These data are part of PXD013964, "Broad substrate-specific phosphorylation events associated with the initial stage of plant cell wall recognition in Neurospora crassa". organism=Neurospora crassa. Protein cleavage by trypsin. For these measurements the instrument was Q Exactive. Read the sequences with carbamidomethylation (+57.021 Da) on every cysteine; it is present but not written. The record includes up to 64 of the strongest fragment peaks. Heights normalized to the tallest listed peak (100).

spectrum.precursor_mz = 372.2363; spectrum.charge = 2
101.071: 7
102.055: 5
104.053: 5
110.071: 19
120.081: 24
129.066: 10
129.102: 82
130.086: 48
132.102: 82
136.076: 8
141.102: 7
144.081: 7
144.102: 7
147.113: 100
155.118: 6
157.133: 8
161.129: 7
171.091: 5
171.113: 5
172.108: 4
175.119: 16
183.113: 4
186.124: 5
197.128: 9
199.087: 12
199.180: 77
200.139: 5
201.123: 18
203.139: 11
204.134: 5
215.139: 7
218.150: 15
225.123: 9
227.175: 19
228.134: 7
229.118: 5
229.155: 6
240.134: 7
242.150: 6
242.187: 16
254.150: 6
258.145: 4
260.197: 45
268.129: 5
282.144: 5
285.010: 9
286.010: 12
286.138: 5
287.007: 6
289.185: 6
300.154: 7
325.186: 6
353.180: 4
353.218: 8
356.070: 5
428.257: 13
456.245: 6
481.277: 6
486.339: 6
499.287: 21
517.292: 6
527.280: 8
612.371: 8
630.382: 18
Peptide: LKELGAL
How sure: 0.60
Also possible: nothing close
Precursor neutral mass: 742.458 Da
Peak annotations: 102.06 (imm(E)), 132.10 (y(1)), 203.14 (y(2)), 242.15 (y(3)-H2O), 242.19 (b(2)), 353.22 (b(3)-H2O), 612.37 (b(6)), 630.38 (y(6))